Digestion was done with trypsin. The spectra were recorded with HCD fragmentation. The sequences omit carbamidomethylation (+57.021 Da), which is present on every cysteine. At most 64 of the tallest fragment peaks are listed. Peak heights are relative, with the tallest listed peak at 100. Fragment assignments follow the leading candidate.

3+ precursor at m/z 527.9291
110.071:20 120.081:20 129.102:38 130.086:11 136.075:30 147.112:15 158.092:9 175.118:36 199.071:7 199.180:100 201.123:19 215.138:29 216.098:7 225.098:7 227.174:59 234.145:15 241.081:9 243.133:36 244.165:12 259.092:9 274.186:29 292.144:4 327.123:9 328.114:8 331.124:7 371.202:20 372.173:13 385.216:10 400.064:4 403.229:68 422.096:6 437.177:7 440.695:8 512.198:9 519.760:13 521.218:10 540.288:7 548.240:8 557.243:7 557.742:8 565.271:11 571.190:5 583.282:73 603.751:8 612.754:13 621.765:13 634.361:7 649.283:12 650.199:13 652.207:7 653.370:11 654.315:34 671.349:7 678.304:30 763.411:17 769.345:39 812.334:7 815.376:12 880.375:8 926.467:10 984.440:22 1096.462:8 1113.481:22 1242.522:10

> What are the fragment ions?
147.112 y1 +K, 234.145 y2 +S, 371.202 y3 +H, 583.282 y5 +PD, 292.144 y5++, 654.315 y6 +A, 769.345 y7 +D, 984.440 y9 +SQ, 1113.481 y10 +E, 557.243 y10++, 1242.522 y11 +E, 621.765 y11++, 678.304 y12++ +I, 227.174 b2 +IL, 129.102 y1-H2O, 130.086 y1-NH3, 565.271 y5-H2O, 880.375 y8-NH3, 440.695 y8-NH3++, 1096.462 y10-NH3, 548.240 y10-H2O++, 612.754 y11-H2O++, 199.180 a2, 215.138 int(IE-CO), 216.098 int(SQ), 225.098 int(HS), 241.081 int(EE-H2O), 243.133 int(IE), 259.092 int(EE), 331.124 int(SQD), 372.173 int(IEE), 437.177 int(PDHS), 110.071 immonium H, 557.742 y10++ isotope

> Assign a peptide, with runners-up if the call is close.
{"ILIEESQDAPDHSK": "very strong, 99%"}

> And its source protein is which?
Transcription factor E2F7 (E2F7, Q96AV8), residues 314 to 327.

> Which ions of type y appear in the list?
y1, y2, y3, y5, y6, y7, y9, y10, y11 and y12.